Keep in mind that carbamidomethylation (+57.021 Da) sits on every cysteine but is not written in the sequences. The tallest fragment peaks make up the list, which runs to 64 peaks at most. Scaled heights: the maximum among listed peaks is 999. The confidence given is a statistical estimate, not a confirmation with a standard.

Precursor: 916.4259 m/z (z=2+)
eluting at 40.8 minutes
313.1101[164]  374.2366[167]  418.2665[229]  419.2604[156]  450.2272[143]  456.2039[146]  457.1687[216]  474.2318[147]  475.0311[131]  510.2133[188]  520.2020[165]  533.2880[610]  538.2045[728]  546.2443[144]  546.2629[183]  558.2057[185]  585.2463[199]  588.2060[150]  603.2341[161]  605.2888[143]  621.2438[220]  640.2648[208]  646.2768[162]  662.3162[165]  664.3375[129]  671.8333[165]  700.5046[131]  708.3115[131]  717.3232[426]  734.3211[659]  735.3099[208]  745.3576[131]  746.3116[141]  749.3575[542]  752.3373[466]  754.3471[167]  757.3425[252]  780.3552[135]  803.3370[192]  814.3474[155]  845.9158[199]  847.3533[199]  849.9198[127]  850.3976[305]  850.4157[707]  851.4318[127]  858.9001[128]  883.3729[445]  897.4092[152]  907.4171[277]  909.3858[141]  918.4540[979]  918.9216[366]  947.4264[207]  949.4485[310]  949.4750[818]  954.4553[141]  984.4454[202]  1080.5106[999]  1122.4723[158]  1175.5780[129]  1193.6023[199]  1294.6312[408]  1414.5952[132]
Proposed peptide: STGYETLMVTSEDGITK, 99%
Modified residues: none
Elemental formula: C77H126N18O31S
Mass error: -10.1 ppm
Intensity explained: 48%
Cleavages seen: 9 of 16
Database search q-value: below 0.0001
Neutral mass: 1830.837 Da
Residues the ladder does not order: S1-E5, G14-K17
Ions assigned: y4 = 418.2665 | a5 = 510.2133 | b5-H2O = 520.2020 | y5 = 533.2880 | b5 = 538.2045 | b6-H2O = 621.2438 | y6 = 662.3162 | b7-H2O = 734.3211 | y7 = 749.3575 | b7 = 752.3373 | y8 = 850.4157 | b8 = 883.3729 | parent-H2O²⁺ = 907.4171 | y9 = 949.4750 | y10 = 1080.5106 | y11-H2O = 1175.5780 | y11 = 1193.6023 | y12 = 1294.6312 | b13 = 1414.5952

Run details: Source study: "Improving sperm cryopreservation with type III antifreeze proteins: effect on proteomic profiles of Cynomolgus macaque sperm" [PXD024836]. The sample: organism: Macaca fascicularis; material: sperm. Peptides were generated by digestion with trypsin. Instrument for these spectra: timsTOF Pro.